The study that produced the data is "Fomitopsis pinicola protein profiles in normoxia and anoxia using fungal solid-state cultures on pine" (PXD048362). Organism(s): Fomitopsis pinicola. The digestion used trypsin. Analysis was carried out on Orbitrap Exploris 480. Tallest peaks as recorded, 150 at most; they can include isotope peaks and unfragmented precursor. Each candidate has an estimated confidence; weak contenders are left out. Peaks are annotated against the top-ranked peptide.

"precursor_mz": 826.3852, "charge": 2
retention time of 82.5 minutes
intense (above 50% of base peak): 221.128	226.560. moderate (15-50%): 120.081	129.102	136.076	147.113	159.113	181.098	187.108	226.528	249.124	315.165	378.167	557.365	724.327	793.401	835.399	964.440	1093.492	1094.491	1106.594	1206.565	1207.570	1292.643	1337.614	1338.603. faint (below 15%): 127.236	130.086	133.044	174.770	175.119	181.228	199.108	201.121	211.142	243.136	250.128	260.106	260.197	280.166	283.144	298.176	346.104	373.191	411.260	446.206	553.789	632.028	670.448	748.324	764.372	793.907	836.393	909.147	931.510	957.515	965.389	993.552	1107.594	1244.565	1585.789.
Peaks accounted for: 175.12 y1; 764.37 y6; 835.40 y7; 964.44 y8; 1093.49 y9; 1206.57 y10; 1337.61 y11; 187.11 b2; 315.17 b3; 446.21 b4; 724.33 y12-H2O^2; 159.11 a2; 373.19 internal QML; 1094.49 y9+i; 1207.57 y10+i
Suggested sequence: SVQMLEEAMETVER - 99%
Modifications: none
Matched intensity: 31%
Protein: Kynureninase (BNA5, S8EM43)
Order not fixed by the main ion series: S1-V2, M9-E13